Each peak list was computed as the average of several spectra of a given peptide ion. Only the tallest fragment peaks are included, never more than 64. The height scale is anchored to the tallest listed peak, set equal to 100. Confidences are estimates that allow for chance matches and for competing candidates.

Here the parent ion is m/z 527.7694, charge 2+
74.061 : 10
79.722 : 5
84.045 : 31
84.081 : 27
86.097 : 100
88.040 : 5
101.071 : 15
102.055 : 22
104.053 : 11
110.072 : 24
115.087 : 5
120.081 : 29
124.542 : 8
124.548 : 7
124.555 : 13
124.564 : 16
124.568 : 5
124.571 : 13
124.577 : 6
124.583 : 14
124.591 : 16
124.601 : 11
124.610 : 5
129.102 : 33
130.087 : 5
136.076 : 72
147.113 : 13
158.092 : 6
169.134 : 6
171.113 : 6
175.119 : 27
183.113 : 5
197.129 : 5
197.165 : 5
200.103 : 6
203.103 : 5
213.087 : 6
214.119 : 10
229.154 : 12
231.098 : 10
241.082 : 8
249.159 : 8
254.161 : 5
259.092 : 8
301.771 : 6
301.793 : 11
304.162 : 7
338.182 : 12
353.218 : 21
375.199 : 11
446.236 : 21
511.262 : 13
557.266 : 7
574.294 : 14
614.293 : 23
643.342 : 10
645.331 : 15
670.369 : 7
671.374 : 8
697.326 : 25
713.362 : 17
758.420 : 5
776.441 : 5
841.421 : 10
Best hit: GGVQVFEYR [99%]
Mods: none
Elemental formula: C48H71N13O14
Theoretical neutral mass: 1053.5243 Da
Intensity explained: 31%
Bond coverage: 5 of 8
Source protein: Cardiolipin synthase B (clsB, P0AA84)
Residues: 277-285
Protein's organism: Escherichia coli
Order not fixed by the main ion series: G1-V3, F6-E7
Peaks accounted for: {"84.05": "immonium E-18", "101.07": "immonium Q", "102.06": "immonium E", "120.08": "immonium F", "136.08": "immonium Y", "158.09": "y1-17", "175.12": "y1", "214.12": "b3", "338.18": "y2", "375.20": "int. QVF", "614.29": "y4", "713.36": "y5", "841.42": "y6"}

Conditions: The sample was obtained from Escherichia coli. Precursors were fragmented using HCD.